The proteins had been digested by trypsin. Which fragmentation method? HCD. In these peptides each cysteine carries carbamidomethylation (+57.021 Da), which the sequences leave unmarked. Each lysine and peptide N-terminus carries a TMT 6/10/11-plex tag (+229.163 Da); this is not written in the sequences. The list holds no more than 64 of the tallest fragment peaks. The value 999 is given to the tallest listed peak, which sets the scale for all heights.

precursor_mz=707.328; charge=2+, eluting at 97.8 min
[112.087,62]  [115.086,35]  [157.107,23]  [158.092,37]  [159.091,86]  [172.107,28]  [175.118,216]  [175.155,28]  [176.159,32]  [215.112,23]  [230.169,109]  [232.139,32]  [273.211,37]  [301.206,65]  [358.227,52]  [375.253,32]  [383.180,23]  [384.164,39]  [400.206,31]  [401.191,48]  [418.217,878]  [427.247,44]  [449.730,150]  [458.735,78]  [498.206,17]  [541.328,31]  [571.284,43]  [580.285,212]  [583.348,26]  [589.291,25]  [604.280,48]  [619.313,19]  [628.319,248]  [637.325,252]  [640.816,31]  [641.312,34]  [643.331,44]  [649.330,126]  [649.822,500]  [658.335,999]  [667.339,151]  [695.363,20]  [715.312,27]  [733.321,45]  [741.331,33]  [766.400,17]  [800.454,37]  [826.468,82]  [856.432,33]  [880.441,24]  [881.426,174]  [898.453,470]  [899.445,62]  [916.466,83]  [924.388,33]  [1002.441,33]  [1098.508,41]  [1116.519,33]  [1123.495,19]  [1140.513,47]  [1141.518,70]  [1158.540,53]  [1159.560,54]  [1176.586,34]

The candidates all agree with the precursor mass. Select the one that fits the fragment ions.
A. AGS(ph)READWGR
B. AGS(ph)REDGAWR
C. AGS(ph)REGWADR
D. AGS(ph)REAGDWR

Answer: A, AGS(ph)READWGR.

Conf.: secure, 99%
Assignments: parent-H3PO4(2+) (658.335), y3 (418.217), b7-H3PO4 (898.453), y1 (175.118), b7-H3PO4(2+) (449.730), cleaved tag (230.169), imm(W) (159.091), b1 (301.206), imm(R-NH3) (112.087), b2 (358.227), y3-NH3 (401.191), y5 (604.280), y6 (733.321), b3-H3PO4 (427.247), b9-H3PO4(2+) (571.284), y1-NH3 (158.092), a1 (273.211), y2 (232.139), y3-H2O (400.206), y6-H2O (715.312), b4-H3PO4 (583.348), y1-H2O (157.107), y2-NH3 (215.112)